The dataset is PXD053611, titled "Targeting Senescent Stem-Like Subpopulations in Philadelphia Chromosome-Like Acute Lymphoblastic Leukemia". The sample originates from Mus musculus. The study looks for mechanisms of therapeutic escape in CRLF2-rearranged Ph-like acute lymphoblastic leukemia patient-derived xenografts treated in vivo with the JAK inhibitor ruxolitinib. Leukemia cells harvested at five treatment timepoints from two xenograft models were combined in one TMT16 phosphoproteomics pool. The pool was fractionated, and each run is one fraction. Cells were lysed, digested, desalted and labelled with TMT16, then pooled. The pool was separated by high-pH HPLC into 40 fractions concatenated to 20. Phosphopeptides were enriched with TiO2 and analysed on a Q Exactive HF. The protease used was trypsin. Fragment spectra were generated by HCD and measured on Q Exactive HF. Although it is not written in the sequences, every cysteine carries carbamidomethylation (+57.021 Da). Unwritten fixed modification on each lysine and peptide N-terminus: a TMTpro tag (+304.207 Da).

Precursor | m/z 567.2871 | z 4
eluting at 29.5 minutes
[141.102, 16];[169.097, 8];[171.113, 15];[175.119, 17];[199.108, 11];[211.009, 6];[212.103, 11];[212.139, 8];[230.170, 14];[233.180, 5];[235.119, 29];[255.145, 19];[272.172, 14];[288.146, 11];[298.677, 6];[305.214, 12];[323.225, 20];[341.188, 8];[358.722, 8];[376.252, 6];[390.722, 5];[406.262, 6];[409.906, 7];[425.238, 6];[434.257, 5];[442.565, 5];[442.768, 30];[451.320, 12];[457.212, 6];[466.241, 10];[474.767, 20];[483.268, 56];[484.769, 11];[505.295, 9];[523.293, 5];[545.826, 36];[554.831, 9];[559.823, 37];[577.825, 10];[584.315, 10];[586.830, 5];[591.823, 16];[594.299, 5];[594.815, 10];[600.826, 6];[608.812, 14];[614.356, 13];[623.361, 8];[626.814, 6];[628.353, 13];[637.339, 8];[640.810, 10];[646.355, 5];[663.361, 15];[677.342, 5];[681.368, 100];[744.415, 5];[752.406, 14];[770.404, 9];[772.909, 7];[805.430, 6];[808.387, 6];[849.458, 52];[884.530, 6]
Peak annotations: 175.119: y1, 272.172: y2, 483.268: y4, 584.315: y5, 681.368: y6, 341.188: y6++, 752.406: y7, 849.458: y8, 406.262: b1, 390.722: b4++, 640.810: b8++, 255.145: y2-NH3, 466.241: y4-NH3, 663.361: y6-H2O, 772.909: y14-H3PO4++, 474.767: b6-H3PO4++, 523.293: b7-H3PO4++, 591.823: b8-H3PO4++, 141.102: internal-PA-CO, 169.097: internal-PA, 171.113: internal-PT-CO, 199.108: internal-PT, 212.103: internal-PN, 235.119: internal-PH, 305.214: cleaved tag
Plausible peptides:
1. TAM[+15.9949]RVS[+79.9663]PHHPAPTPNPR (firm, 99%)
Formula: C88[13C]7H154N29[15N]2O29PS | Calculated monoisotopic mass: 2265.1163 Da | Error: +1.3 ppm | Bond coverage: 10 of 16 | Taxon: Mus musculus | Residues whose order the peaks leave open: A2-R4, V5-H8, P14-N15